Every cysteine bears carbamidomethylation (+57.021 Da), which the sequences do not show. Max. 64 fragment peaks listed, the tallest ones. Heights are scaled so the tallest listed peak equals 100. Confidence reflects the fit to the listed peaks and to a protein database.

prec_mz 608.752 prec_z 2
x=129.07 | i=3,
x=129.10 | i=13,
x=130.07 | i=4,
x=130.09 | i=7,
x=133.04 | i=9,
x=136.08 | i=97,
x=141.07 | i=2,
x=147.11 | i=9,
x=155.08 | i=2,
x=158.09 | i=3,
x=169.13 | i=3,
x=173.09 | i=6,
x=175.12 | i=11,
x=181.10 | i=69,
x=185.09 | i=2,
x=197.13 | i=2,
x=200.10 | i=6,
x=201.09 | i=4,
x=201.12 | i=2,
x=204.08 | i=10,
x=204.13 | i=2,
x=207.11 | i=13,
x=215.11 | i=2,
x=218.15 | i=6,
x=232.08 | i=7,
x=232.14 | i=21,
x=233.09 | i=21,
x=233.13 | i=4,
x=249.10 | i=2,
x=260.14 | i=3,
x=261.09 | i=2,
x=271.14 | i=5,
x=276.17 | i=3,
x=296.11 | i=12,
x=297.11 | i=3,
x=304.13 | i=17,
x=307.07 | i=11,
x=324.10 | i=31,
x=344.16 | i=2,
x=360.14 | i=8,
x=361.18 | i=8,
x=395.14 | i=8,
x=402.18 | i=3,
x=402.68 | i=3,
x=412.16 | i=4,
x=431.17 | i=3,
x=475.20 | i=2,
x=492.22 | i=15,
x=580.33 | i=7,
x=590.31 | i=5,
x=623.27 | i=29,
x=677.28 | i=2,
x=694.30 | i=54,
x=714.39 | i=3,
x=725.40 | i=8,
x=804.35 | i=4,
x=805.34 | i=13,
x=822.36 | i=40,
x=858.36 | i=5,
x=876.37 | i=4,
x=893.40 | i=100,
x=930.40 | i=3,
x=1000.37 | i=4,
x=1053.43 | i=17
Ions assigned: 175.12 is y1 | 232.14 is y2 | 361.18 is y3 | 492.22 is y4 | 623.27 is y5 | 694.30 is y6 | 822.36 is y7 | 893.40 is y8 | 1053.43 is y9 | 324.10 is b2 | 395.14 is b3 | 158.09 is y1-17 | 215.11 is y2-17 | 344.16 is y3-17 | 475.20 is y4-17 | 677.28 is y6-17 | 804.35 is y7-18 | 805.34 is y7-17 | 402.68 is y7-18^2 | 876.37 is y8-17 | 296.11 is a2 | 200.10 is internal-AQ | 204.08 is internal-CA-28 | 232.08 is internal-CA | 261.09 is internal-ME | 271.14 is internal-AQA | 360.14 is internal-CAQ | 402.18 is internal-AQAM | 431.17 is internal-CAQA | 133.04 is imm C(cam) | 136.08 is imm Y
Peptide matches:
  YCAQAMMEGR (firm)
PTMs: only the fixed ones
Elemental formula: C48H77N15O16S3
Monoisotopic mass: 1215.4835 Da
Explained intensity: 68%
Backbone bonds with an ion: 9 of 9
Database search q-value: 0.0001
Organism: Bombyx mori

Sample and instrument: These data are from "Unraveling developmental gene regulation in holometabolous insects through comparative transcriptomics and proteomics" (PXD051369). The analysed material came from Bombyx mori. The sample was digested using trypsin. Acquisition details: instrument Orbitrap Exploris 480, fragmentation HCD.